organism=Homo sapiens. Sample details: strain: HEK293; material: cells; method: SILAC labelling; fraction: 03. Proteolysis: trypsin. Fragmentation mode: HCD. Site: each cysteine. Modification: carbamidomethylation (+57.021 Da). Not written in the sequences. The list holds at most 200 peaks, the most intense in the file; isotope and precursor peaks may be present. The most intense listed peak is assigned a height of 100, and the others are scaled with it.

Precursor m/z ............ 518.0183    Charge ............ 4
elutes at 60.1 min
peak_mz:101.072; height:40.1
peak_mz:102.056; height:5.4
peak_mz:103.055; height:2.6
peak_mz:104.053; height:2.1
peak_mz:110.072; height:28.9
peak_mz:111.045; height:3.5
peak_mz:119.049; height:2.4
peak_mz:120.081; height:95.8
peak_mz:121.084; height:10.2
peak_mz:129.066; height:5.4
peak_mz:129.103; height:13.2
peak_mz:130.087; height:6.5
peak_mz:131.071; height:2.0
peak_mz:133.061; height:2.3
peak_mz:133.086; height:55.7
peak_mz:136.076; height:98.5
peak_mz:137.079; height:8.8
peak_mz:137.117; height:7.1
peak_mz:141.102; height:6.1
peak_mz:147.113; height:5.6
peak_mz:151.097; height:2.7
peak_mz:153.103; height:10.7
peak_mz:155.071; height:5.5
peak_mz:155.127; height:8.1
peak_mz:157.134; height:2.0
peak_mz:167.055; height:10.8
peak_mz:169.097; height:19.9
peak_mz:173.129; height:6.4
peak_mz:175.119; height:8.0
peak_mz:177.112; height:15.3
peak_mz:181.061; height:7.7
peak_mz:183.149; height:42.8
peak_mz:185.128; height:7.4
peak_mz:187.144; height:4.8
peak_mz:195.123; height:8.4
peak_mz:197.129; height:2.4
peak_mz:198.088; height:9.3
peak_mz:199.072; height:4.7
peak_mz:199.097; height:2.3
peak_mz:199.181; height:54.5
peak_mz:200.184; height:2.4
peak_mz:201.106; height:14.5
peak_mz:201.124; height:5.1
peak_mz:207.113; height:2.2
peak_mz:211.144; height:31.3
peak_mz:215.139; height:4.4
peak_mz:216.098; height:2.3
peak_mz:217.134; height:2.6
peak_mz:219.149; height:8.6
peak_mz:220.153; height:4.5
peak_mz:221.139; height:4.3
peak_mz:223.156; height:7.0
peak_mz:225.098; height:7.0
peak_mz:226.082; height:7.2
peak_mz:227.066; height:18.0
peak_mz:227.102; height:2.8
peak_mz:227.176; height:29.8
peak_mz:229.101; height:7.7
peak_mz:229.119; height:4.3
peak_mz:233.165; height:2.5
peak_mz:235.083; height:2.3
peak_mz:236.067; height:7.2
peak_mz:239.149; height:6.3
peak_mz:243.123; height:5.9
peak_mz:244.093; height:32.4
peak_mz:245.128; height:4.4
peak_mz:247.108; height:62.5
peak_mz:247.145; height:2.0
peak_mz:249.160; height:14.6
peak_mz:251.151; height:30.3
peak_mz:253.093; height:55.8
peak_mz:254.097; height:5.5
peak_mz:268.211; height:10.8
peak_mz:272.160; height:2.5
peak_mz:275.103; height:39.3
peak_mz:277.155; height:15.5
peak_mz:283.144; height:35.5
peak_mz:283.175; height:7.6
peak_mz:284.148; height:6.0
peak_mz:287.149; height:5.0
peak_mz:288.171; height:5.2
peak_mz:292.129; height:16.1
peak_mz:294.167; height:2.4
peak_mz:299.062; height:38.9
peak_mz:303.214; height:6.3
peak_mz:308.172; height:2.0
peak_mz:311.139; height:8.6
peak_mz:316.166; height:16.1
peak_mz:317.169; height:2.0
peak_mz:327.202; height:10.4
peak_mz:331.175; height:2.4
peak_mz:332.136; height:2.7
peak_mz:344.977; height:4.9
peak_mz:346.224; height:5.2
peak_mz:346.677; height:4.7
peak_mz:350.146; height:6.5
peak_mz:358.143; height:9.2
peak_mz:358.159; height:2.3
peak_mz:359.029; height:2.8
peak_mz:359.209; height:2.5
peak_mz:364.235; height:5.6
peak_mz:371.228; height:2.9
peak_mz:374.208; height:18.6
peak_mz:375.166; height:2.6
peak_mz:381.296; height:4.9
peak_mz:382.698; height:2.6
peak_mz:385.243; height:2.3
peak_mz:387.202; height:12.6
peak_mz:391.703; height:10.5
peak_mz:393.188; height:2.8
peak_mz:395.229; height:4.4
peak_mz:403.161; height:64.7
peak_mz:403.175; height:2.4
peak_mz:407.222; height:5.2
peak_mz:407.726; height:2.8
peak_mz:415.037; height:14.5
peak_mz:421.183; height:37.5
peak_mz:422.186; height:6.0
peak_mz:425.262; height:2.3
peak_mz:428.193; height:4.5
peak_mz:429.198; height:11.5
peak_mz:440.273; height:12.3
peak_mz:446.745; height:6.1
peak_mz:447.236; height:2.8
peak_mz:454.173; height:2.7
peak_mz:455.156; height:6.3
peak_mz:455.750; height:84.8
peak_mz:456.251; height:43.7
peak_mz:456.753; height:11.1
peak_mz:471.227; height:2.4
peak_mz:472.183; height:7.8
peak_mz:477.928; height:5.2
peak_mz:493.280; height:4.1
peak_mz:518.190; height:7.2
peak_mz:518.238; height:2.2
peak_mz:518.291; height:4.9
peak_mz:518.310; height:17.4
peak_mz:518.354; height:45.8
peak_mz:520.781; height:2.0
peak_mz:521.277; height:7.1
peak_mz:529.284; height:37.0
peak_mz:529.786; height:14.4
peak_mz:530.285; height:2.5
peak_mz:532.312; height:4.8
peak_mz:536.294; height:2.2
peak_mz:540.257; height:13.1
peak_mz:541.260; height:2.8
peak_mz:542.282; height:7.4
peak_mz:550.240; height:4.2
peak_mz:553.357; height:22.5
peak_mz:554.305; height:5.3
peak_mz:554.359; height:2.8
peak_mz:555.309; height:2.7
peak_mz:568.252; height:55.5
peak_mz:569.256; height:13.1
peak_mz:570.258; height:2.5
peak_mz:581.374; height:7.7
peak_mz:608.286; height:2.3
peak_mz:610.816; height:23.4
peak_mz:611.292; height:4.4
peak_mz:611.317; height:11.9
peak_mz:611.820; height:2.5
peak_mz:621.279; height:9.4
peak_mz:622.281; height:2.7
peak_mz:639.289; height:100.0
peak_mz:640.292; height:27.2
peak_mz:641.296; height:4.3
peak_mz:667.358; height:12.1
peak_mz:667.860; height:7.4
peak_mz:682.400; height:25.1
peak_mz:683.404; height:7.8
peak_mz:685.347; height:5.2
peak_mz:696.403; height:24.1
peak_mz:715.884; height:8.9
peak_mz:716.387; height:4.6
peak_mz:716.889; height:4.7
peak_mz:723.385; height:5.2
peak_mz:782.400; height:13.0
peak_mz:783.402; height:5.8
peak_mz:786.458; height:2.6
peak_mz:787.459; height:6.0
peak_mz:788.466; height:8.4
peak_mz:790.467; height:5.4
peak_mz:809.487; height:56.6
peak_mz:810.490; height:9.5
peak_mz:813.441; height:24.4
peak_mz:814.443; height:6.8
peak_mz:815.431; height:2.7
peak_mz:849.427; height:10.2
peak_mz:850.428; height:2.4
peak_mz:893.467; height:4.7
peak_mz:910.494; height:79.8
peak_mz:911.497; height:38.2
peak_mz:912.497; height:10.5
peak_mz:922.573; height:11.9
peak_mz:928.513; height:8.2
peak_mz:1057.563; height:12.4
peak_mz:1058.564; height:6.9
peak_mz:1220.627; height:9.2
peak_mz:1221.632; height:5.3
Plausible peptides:
#1 DHPAFAPLYFPMELHRK, 0.99
Modifications: none
Elemental formula: C98H141N25O23S
Matched intensity: 57%
Cleavages seen: 15 of 16
Species: Homo sapiens
Neutral mass: 2068.044 Da
Fragment ions:
| m/z | ion |
|---|---|
| 102.056 | imm. E |
| 104.053 | imm. M |
| 110.072 | imm. H |
| 120.081 | imm. F |
| 121.084 | imm. F isotope |
| 129.103 | y1-18 |
| 130.087 | y1-17 |
| 136.076 | imm. Y |
| 137.079 | imm. Y isotope |
| 141.102 | internal-PA-28 |
| 147.113 | y1 |
| 169.097 | internal-PA |
| 183.149 | internal-PL-28 |
| 201.106 | internal-PM-28 |
| 211.144 | internal-PL |
| 217.134 | internal-FP-28 |
| 223.156 | internal-LH-28 |
| 225.098 | a2 |
| 229.101 | internal-PM |
| 235.083 | b2-18 |
| 245.128 | internal-FP |
| 249.160 | internal-LY-28 |
| 251.151 | internal-LH |
| 253.093 | b2 |
| 254.097 | b2 isotope |
| 277.155 | internal-LY |
| 294.167 | internal-HR |
| 303.214 | y2 |
| 311.139 | b6-18^2+ |
| 316.166 | internal-PAF |
| 317.169 | internal-PAF isotope |
| 332.136 | b3-18 |
| 350.146 | b3 |
| 358.143 | internal-PME |
| 374.208 | internal-PLY |
| 387.202 | internal-PAFA |
| 393.188 | a4 |
| 403.175 | b4-18 |
| 407.222 | y6^2+ |
| 407.726 | y6^2+ isotope |
| 421.183 | b4 |
| 422.186 | b4 isotope |
| 440.273 | y3 |
| 446.745 | y7-18^2+ |
| 447.236 | y7-17^2+ |
| 455.750 | y7^2+ |
| 456.251 | y7^2+ isotope |
| 456.753 | y7^2+ 2nd isotope |
| 471.227 | internal-PMEL |
| 521.277 | internal-PLYF |
| 529.284 | y8^2+ |
| 529.786 | y8^2+ isotope |
| 530.285 | y8^2+ 2nd isotope |
| 536.294 | internal-ELHR |
| 540.257 | a5 |
| 541.260 | a5 isotope |
| 550.240 | b5-18 |
| 553.357 | y4 |
| 554.359 | y4 isotope |
| 568.252 | b5 |
| 569.256 | b5 isotope |
| 570.258 | b5 2nd isotope |
| 608.286 | internal-PMELH |
| 610.816 | y9^2+ |
| 611.292 | a6 |
| 611.317 | y9^2+ isotope |
| 611.820 | y9^2+ 2nd isotope |
| 621.279 | b6-18 |
| 622.281 | b6-18 isotope |
| 639.289 | b6 |
| 640.292 | b6 isotope |
| 641.296 | b6 2nd isotope |
| 667.358 | y10^2+ |
| 667.860 | y10^2+ isotope |
| 682.400 | y5 |
| 683.404 | y5 isotope |
| 715.884 | y11^2+ |
| 716.387 | y11^2+ isotope |
| 716.889 | y11^2+ 2nd isotope |
| 813.441 | y6 |
| 814.443 | y6 isotope |
| 849.427 | b8 |
| 850.428 | b8 isotope |
| 893.467 | y7-17 |
| 910.494 | y7 |
| 911.497 | y7 isotope |
| 912.497 | y7 2nd isotope |
| 1057.563 | y8 |
| 1058.564 | y8 isotope |
| 1220.627 | y9 |
| 1221.632 | y9 isotope |